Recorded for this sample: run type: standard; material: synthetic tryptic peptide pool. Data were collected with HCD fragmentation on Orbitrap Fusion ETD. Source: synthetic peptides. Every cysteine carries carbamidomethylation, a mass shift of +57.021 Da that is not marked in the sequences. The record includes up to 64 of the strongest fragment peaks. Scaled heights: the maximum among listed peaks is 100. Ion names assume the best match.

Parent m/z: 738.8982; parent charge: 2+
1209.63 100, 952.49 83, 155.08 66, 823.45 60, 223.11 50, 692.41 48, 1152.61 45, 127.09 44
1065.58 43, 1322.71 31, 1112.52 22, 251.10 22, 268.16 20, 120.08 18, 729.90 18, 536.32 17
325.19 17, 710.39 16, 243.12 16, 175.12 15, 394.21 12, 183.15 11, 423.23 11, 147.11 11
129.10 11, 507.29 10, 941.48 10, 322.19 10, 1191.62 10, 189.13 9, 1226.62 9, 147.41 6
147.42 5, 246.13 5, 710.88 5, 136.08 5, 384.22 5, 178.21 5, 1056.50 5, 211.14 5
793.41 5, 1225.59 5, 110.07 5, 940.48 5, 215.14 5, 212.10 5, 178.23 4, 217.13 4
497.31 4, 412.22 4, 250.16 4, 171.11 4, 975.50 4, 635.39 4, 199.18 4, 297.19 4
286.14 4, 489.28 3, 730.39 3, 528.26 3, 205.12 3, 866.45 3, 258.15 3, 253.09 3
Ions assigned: [(175.12, "y(1) +R"), (322.19, "y(2) +F"), (423.23, "y(3) +T"), (536.32, "y(4) +L"), (635.39, "y(5) +V"), (692.41, "y(6) +G"), (823.45, "y(7) +M"), (952.49, "y(8) +E"), (1065.58, "y(9) +L"), (1152.61, "y(10) +S"), (1209.63, "y(11) +G"), (1322.71, "y(12) +L"), (710.39, "y(13)++ +P"), (155.08, "b(2) +GP"), (268.16, "b(3) +L"), (325.19, "b(4) +G"), (412.22, "b(5) +S"), (941.48, "b(10)"), (1191.62, "y(11)-H2O"), (250.16, "b(3)-H2O"), (394.21, "b(5)-H2O"), (507.29, "b(6)-H2O"), (127.09, "a(2)"), (297.19, "a(4)"), (384.22, "a(5)"), (729.90, "precursor-H2O++"), (730.39, "precursor-NH3++"), (171.11, "LG internal"), (183.15, "PL-CO internal"), (211.14, "PL internal"), (215.14, "LT internal"), (258.15, "LGS internal"), (120.08, "imm F")]
Best hit: GPLGSLEMGVLTFR - 99%
PTMs: none
Theoretical neutral mass: 1475.7806 Da
Explained intensity: 75%
Cleavages seen: 13 of 13
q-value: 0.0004
Observed mass: 1475.782 Da
Cleavage: one end was not made by the enzyme
Order not fixed by the main ion series: none